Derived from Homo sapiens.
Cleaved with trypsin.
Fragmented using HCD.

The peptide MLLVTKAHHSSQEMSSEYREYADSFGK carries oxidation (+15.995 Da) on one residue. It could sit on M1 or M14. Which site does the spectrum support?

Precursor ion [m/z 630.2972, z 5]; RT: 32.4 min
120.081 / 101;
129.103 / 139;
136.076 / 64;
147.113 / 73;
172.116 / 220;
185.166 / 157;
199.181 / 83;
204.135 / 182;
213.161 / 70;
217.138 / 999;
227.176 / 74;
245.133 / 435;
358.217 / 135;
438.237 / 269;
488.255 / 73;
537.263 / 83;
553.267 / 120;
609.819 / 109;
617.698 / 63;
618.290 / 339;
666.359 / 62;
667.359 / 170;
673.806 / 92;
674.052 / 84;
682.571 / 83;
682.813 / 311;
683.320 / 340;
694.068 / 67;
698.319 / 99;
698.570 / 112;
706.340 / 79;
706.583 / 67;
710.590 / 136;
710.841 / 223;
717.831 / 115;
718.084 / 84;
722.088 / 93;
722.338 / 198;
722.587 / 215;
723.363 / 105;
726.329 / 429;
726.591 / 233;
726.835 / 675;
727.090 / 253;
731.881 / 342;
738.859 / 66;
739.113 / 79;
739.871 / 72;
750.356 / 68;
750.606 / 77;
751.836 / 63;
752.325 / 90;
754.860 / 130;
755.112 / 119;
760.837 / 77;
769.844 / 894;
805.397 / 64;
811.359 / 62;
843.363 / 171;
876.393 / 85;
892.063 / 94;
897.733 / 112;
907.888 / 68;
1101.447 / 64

The site that agrees with b2 at 245.133, b13++ at 731.881 and y14++ at 843.363 is M14 and not M1. M14 bears the modification, and the peptide is MLLVTKAHHSSQEM[Oxidation]SSEYREYADSFGK.

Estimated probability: 99%
Assigned peaks: 147.113 -> y1 | 204.135 -> y2 | 438.237 -> y4 | 553.267 -> y5 | 618.290 -> y10++ | 682.813 -> y11++ | 726.329 -> y12++ | 769.844 -> y13++ | 843.363 -> y14++ | 907.888 -> y15++ | 897.733 -> y23+++ | 245.133 -> b2 | 358.217 -> b3 | 667.359 -> b12++ | 731.881 -> b13++ | 488.255 -> b13+++ | 805.397 -> b14++ | 537.263 -> b14+++ | 129.103 -> y1-H2O | 673.806 -> y11-H2O++ | 760.837 -> y13-H2O++ | 811.359 -> y14-CH4SO++ | 723.363 -> b13-NH3++ | 217.138 -> a2 | 185.166 -> internal-LV-CO | 199.181 -> internal-LL-CO | 213.161 -> internal-LV | 227.176 -> internal-LL | 120.081 -> immonium F | 136.076 -> immonium Y | 683.320 -> y11++ isotope | 726.835 -> y12++ isotope